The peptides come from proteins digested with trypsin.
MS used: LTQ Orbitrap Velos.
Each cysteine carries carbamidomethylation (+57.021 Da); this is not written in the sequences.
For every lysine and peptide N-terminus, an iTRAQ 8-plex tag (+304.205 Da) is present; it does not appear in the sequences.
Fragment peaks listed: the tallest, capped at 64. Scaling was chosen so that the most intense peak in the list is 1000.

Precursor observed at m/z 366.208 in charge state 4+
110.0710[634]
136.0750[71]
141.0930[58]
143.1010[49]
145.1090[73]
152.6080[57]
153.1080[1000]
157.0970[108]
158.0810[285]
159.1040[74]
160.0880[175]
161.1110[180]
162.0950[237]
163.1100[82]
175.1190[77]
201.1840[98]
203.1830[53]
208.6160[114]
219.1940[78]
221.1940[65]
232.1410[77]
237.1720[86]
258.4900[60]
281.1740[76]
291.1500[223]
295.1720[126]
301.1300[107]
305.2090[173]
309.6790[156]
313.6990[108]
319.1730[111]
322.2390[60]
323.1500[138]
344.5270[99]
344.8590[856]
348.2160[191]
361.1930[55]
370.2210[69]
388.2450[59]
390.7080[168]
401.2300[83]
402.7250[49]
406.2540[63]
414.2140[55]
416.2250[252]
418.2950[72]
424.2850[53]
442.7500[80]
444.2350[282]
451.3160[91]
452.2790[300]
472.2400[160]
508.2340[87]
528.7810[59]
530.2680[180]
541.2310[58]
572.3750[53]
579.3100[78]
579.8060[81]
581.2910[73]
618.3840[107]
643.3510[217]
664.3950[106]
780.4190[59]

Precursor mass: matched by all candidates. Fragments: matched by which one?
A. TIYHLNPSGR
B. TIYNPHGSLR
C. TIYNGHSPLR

A
The counts of b and y ions that match are 13 for A, 6 for B and 6 for C.

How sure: 99%
Interpreted peaks:
175.1190 → y1 +R
232.1410 → y2 +G
319.1730 → y3 +S
160.0880 → y3 2+
416.2250 → y4 +P
208.6160 → y4 2+
530.2680 → y5 +N
643.3510 → y6 +L
780.4190 → y7 +H
390.7080 → y7 2+
472.2400 → y8 2+ +Y
528.7810 → y9 2+ +I
406.2540 → b1 +T
664.3950 → b3-H2O
401.2300 → b4-H2O 2+
414.2140 → internal-IYH
110.0710 → imm(H)
136.0750 → imm(Y)